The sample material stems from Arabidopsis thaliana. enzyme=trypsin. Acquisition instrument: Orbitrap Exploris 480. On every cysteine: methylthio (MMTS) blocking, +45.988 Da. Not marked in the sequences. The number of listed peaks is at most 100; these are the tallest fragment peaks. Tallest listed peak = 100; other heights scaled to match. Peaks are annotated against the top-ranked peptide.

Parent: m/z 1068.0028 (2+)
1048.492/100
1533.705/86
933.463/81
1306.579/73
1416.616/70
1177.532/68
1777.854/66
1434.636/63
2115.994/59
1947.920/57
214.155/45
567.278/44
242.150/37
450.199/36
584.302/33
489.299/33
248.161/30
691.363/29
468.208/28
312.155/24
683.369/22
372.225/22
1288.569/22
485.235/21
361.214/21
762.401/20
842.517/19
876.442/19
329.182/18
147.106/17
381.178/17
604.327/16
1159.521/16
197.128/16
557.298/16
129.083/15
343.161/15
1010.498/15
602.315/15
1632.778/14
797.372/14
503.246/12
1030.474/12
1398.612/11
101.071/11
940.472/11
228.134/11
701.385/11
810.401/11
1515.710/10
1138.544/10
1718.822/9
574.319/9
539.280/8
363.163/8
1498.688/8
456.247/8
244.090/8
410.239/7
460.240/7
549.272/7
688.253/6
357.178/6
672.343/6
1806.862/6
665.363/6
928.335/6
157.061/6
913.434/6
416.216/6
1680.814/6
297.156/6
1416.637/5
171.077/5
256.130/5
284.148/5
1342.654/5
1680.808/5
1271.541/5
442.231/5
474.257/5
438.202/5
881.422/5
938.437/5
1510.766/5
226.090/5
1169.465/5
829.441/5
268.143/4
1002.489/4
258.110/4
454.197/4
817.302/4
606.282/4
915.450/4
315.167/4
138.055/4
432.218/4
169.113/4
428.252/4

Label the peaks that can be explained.
248.161 y2 +TK, 489.299 y4 +QI, 604.327 y5 +D, 691.363 y6 +S, 762.401 y7 +A, 876.442 y8 +N, 933.463 y9 +G, 1048.492 y10 +N[Deamidated], 1177.532 y11 +E, 1306.579 y12 +E, 1434.636 y13 +Q, 1533.705 y14 +V, 1632.778 y15 +V, 242.150 b2 +QL, 329.182 b3 +S, 416.216 b4 +S, 503.246 b5 +S, 602.315 b6 +V, 701.385 b7 +V, 829.441 b8 +Q, 915.450 y9-H2O, 1030.474 y10-H2O, 1159.521 y11-H2O, 1288.569 y12-H2O, 1416.616 y13-H2O, 938.437 y18-H2O(2+), 312.155 b3-NH3, 485.235 b5-H2O, 584.302 b6-H2O, 683.369 b7-H2O, 940.472 b9-H2O, 101.071 a1, 214.155 a2, 574.319 a6, 228.134 internal VQ, 258.110 internal QE, 357.178 internal VQE, 456.247 internal VVQE

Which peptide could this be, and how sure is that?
{"QLSSSVVQEEN[Deamidated]GNASDQITK": "99%"}

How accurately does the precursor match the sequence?
-5.4 ppm, based on a calculated m/z of 1068.0086.